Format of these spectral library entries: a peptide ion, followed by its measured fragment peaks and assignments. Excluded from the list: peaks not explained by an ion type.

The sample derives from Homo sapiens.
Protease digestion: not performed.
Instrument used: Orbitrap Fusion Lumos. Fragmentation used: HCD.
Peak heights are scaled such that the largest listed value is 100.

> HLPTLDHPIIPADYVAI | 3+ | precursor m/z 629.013
110.071=19 "imm H",
132.102=35 "y1",
136.076=64 "imm Y",
171.112=7 "int(VA)",
185.129=5 "y2-H2O",
199.180=8 "int(II-CO)",
203.139=44 "y2",
215.139=6 "int(TL)",
223.156=42 "a2",
227.175=7 "int(II)",
251.150=96 "b2",
284.124=28 "int(PAD)",
397.208=5 "int(IPAD)",
447.188=15 "int(PADY)",
512.782=9 "b9^2",
569.325=36 "b10^2",
710.883=90 "b13^2",
711.385=100 "b13^2 isotope",
786.421=6 "a7",
792.414=32 "b14^2",
792.917=34 "b14^2 isotope",
814.420=11 "b7",
841.947=5 "b15^2",
1024.561=15 "b9",
1137.640=41 "b10",
1305.679=7 "y12-H2O",
1420.749=13 "b13",
1583.825=6 "b14"
Conf.: very strong

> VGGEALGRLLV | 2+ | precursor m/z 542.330
118.086=36 "y1",
129.102=100 "a2",
157.097=14 "b2",
214.118=16 "b3",
557.378=31 "y5",
670.460=26 "y6",
741.499=46 "y7",
984.586=41 "y10"
Conf.: very strong

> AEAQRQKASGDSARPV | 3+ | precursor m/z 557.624
159.076=11 "int(AS)",
173.092=39 "a2",
201.087=48 "b2",
215.139=13 "y2",
354.212=10 "y3-NH3",
433.236=15 "b8-H2O^2",
433.732=10 "b8-NH3^2",
442.240=75 "b8^2",
485.259=10 "y10-H2O^2",
490.929=35 "y14^3",
491.265=39 "y14^3 isotope",
529.309=37 "y5",
533.946=18 "y15^3",
551.620=32 "precursor-H2O^3",
551.956=46 "precursor-H2O^3 isotope",
636.347=18 "y12^2",
644.337=20 "y6",
684.340=12 "b6",
700.376=18 "y13^2",
701.359=47 "y7",
727.378=16 "y14-NH3^2",
728.862=10 "b14^2",
729.364=14 "b14^2 isotope",
735.892=76 "y14^2",
736.395=83 "y14^2 isotope",
788.390=100 "y8",
859.426=35 "y9",
860.429=36 "y9 isotope"
Conf.: very strong

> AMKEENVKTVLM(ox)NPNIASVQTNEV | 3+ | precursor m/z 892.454
183.113=32 "int(TV-H2O)",
187.108=23 "int(SV)",
201.123=21 "int(TV)",
212.103=100 "int(NP)",
216.098=89 "int(TN)",
226.082=29 "int(EN-H2O)",
228.134=27 "int(NI)",
229.118=94 "y2-H2O",
230.113=30 "int(QT)",
244.092=93 "int(EN)",
247.129=25 "y2",
315.167=25 "int(SVQ)",
325.187=38 "int(PNI)",
345.141=51 "int(TNE)",
396.225=30 "int(PNIA)",
439.230=21 "int(NPNI)",
460.223=34 "b4",
462.219=25 "y4",
473.200=27 "int(QTNE)",
483.258=21 "int(PNIAS)",
572.267=34 "y5-H2O",
589.268=27 "b5",
703.313=24 "b6",
752.878=53 "b13^2",
753.380=61 "b13^2 isotope",
802.374=72 "b7",
858.425=100 "b15^2",
914.971=55 "b16^2",
915.468=82 "b16^2 isotope",
930.469=26 "b8",
941.976=22 "b17-NH3^2",
950.488=35 "b17^2",
985.000=61 "b18-H2O^2",
985.498=86 "b18-NH3^2",
994.002=26 "b18^2",
1034.523=25 "b19-H2O^2",
1043.534=23 "b19^2",
1108.567=23 "y20^2",
1130.582=54 "b10",
1243.661=28 "b11",
1390.704=38 "b12",
1504.752=37 "b13"
Conf.: very strong

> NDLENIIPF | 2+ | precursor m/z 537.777
120.081=4 "imm F",
230.077=4 "b2",
263.139=100 "y2",
315.166=2 "a3",
343.161=8 "b3",
357.177=7 "int(LEN)",
470.261=3 "int(LENI)",
472.205=7 "b4",
569.220=5 "b5-NH3",
586.246=14 "b5",
671.334=4 "a6",
681.322=3 "b6-H2O",
682.303=9 "b6-NH3",
699.331=23 "b6",
795.389=2 "b7-NH3",
812.412=2 "b7"
Conf.: very strong

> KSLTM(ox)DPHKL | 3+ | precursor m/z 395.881
110.071=31 "imm H",
132.102=11 "y1",
199.107=10 "b2-NH3",
207.124=11 "b4-NH3^2",
239.144=12 "y4-NH3^2",
247.658=100 "y4^2",
260.197=54 "y2",
363.214=39 "int(PHK)",
364.117=17 "int(TM(ox)D)",
390.204=11 "precursor-NH3^3",
412.255=20 "b4-H2O",
429.212=24 "y7^2",
430.264=11 "b4",
476.297=8 "y4-H2O",
494.309=70 "y4",
497.273=8 "y9-CH4SO^2",
513.302=8 "b5-CH4SO",
529.268=10 "y9^2",
609.337=13 "y5",
628.330=21 "b6-CH4SO",
675.304=11 "b6-NH3",
692.323=19 "b6",
756.372=20 "y6",
793.420=23 "y7-CH4SO",
857.419=55 "y7"
Conf.: very strong